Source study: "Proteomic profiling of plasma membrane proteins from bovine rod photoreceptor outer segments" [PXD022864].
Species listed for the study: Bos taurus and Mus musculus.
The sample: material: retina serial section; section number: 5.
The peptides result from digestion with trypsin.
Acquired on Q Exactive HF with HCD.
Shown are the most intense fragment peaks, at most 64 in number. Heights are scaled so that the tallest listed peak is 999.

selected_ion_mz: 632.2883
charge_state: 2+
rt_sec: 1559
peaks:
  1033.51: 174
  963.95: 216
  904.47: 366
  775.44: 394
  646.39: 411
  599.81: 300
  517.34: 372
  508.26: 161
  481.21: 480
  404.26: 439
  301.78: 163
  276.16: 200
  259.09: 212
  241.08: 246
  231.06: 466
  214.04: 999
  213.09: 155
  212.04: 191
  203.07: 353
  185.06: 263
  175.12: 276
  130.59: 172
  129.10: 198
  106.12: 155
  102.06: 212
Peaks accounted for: y1 +R (175.12) | y2 +T (276.16) | y3 +K (404.26) | y4 +L (517.34) | y5 +E (646.39) | y6 +E (775.44) | y7 +E (904.47) | y8 +E (1033.51) | b2 +DD (231.06) | y8-H2O(2+) (508.26) | a2 (203.07) | EE-H2O internal (241.08) | EE internal (259.09) | imm. E (102.06)
Possible sequences:
- DDEEEELKTR, 0.99
Modifications: none; Chemical formula: C50H82N14O24; Calculated mass: 1262.5626 Da; Precursor mass error: -0.5 ppm; Intensity explained: 57%; Bonds covered: 8 of 9; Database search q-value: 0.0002; From protein: Beta-catenin-like protein 1 (Ctnnbl1, Q9CWL8); Residues: 20-29; Taxon: Mus musculus; Stretches of unproven order: none